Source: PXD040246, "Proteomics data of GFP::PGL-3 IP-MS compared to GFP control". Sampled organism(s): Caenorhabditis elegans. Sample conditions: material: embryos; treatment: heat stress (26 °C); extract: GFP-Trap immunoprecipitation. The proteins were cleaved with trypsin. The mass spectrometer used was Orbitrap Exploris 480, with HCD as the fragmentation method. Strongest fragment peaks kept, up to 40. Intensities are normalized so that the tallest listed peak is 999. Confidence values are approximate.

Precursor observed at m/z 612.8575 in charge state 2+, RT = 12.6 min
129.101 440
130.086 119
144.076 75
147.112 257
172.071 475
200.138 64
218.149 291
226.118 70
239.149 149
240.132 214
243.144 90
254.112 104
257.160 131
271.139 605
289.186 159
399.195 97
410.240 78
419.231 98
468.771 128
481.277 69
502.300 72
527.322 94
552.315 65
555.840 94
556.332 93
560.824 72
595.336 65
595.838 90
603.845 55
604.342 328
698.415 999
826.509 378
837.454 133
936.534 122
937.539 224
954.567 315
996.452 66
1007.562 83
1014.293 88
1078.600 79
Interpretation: NGVQKPVNVAAK (prob. 99%)
Mods: none; Elemental formula: C53H93N17O16; Monoisotopic mass: 1223.6986 Da; Mass error: +1.5 ppm; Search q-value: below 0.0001; Protein match: Nucleolar protein dao-5 (dao-5, Q9XVS4); Position in protein: 94-105; Measured neutral mass: 1223.700 Da; Order taken from the database: P6-V7
Assignments:
y1-H2O	129.10
y1-NH3	130.09
a2	144.08
y1	147.11
b2	172.07
y2-H2O	200.14
y2	218.15
a3	243.14
b3-NH3	254.11
internal-QK	257.16
b3	271.14
y3	289.19
b4	399.20
internal-PVNV	410.24
b8^2+	419.23
b9^2+	468.77
internal-PVNVA	481.28
y5	502.30
y10^2+	527.32
internal-PVNVAA	552.32
y11^2+	555.84
precursor-H2O^2+	603.85
precursor-NH3^2+	604.34
y7	698.42
y8	826.51
b8	837.45
b9	936.53
y9-NH3	937.54
y9	954.57
b10	1007.56
b11	1078.60